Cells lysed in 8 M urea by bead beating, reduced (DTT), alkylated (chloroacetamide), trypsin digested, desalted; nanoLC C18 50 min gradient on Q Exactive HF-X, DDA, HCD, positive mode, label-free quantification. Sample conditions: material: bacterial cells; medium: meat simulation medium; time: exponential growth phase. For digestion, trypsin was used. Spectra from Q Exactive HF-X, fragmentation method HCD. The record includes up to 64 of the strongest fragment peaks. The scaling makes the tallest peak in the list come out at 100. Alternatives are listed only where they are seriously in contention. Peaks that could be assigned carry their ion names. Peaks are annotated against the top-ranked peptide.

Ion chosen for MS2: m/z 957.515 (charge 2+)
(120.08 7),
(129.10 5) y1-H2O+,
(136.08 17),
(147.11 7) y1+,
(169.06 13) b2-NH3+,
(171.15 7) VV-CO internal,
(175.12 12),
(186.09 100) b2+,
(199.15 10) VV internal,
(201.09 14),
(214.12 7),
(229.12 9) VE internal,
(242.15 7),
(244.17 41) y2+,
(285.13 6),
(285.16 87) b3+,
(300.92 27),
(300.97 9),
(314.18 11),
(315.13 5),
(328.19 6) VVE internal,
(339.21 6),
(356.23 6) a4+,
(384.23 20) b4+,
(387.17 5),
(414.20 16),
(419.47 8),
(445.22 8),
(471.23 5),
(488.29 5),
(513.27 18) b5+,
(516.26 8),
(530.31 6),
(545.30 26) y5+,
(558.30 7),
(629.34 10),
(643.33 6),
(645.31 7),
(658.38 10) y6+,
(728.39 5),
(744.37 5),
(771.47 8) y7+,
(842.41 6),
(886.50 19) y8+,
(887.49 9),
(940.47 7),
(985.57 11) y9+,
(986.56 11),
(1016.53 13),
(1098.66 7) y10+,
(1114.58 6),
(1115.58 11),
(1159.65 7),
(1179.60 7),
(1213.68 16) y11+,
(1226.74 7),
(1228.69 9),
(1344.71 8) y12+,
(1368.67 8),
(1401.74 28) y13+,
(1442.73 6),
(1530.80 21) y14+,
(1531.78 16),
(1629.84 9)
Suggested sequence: GQVVEGMDLVDLISDVPK (firm, 99%)
Chemical formula: C83H140N20O29S
Theoretical neutral mass: 1912.9816 Da
Share of listed intensity explained: 57%
Protein match: Peptidyl-prolyl cis-trans isomerase (BTBSAS_220004, A0A1D2LSK3)
Organism: Brochothrix thermosphacta
Termini: one end was not made by the enzyme
Order not fixed by the main ion series: G1-Q2, S14-V16